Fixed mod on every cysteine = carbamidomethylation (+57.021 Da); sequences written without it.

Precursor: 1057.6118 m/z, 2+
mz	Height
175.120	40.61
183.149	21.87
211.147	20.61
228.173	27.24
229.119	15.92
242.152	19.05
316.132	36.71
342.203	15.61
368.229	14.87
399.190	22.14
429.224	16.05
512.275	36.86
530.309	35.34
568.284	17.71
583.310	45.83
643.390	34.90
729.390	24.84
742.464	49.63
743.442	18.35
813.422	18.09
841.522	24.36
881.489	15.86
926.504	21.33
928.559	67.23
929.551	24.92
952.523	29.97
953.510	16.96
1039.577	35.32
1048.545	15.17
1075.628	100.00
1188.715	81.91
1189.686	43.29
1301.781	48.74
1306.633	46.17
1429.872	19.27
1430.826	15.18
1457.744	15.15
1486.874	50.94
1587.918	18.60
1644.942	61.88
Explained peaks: y1 +R at 175.120 | y4 +NQL at 530.309 | y5 +I at 643.390 | y6 +V at 742.464 | y7 +V at 841.522 | y8 +S at 928.559 | y9 +F at 1075.628 | y10 +L at 1188.715 | y11 +L at 1301.781 | y12 +Q at 1429.872 | y13 +G at 1486.874 | y14 +T at 1587.918 | y15 +G at 1644.942 | b2 +LD at 229.119 | b3 +I at 342.203 | b8 at 813.422 | b9 +L at 926.504 | b10 +L at 1039.577 | int IQ at 242.152
What it could be: {"LDIQGTGQLLFSVVINQLR": 0.99}
Chemical formula: C95H160N26O28 | Matched intensity: 59% | Species: Homo sapiens | Measured neutral mass: 2113.209 Da | Stretches of unproven order: L1-D2, N16-L18

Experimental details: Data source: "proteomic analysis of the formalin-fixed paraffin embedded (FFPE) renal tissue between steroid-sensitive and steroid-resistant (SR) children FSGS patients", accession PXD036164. Sample organism: Homo sapiens. Sample conditions: material: kidney biopsy, formalin-fixed paraffin-embedded; clinical group: focal segmental glomerulosclerosis (children). Cleavage enzyme: trypsin. Instrument: Q Exactive HF (fragmentation by HCD).